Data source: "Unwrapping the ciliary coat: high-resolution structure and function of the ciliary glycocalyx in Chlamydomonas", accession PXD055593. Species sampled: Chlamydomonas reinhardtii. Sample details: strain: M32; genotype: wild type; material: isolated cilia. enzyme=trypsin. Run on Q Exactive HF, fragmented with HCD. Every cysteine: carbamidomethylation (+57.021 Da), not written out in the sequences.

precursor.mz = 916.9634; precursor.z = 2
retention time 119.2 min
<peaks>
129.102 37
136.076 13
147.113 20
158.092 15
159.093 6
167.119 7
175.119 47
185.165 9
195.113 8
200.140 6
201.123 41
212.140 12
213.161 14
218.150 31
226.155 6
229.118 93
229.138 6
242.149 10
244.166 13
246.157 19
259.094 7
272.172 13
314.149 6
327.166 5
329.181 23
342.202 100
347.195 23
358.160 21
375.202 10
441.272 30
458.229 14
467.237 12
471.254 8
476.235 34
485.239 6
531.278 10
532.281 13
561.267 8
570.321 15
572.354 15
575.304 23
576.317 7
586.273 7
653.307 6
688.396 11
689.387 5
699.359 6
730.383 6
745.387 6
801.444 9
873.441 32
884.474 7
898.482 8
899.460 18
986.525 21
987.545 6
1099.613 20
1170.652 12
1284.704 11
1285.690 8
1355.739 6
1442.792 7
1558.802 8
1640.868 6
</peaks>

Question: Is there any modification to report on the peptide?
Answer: Yes, record oxidation on M2.

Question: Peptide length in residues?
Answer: Residue count: 18.

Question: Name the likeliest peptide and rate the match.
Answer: KM[+15.9949]DSANALIGALAGEEAR - 99%

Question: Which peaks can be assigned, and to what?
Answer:
- 158.092: y1-17
- 175.119: y1
- 212.140: b2-64
- 246.157: y2
- 327.166: b3-64
- 375.202: y3
- 485.239: b5-64
- 561.267: y5
- 745.387: y7
- 873.441: y9
- 986.525: y10
- 1099.613: y11
- 1170.652: y12
- 1284.704: y13
- 1355.739: y14

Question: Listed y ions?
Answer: y1, y2, y3, y5, y7, y9, y10, y11, y12, y13 and y14.

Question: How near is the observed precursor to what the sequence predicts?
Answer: Since the calculated m/z is 916.9622, the error works out to +1.3 ppm.